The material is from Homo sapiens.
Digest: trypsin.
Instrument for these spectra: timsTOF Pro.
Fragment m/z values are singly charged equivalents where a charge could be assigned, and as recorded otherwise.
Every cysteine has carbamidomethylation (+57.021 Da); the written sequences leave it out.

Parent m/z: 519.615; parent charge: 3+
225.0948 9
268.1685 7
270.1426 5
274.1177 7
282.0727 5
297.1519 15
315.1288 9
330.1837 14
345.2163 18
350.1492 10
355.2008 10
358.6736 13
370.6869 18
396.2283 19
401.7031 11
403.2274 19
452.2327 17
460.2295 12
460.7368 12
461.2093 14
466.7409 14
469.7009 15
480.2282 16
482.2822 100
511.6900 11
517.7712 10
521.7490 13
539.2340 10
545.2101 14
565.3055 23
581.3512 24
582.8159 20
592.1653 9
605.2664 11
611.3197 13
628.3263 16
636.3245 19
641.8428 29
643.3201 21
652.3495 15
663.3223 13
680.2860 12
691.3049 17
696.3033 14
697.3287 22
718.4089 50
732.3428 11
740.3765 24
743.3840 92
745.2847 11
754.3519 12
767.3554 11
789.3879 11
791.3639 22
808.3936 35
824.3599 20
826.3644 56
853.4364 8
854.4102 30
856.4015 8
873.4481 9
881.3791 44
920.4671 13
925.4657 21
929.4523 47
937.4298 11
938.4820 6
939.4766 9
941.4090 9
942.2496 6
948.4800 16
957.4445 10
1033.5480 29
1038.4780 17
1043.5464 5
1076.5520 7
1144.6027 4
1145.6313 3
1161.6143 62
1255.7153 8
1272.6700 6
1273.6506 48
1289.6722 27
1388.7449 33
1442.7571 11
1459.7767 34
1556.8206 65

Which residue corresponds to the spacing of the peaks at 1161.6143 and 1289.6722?
A residue mass of 128.0586, that of glutamine (Q), matches the observed gap of 128.0579.

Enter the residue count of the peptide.
Its length is 14 residues.

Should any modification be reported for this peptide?
No modifications to list.

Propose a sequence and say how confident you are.
PAVQQLDSHVHAVR 99%

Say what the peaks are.
268.1685 b3+, 396.2283 b4+, 403.2274 y7++, 452.2327 y8-NH3++, 460.7368 y8++, 480.2282 b9-NH3++, 482.2822 y4+, 581.3512 y5+, 636.3245 y11-H2O++, 718.4089 y6+, 920.4671 y8+, 1033.5480 y9+, 1144.6027 y10-NH3+, 1161.6143 y10+, 1289.6722 y11+, 1388.7449 y12+, 1442.7571 y13-NH3+, 1459.7767 y13+, 1556.8206 parent+

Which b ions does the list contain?
b3 and b4.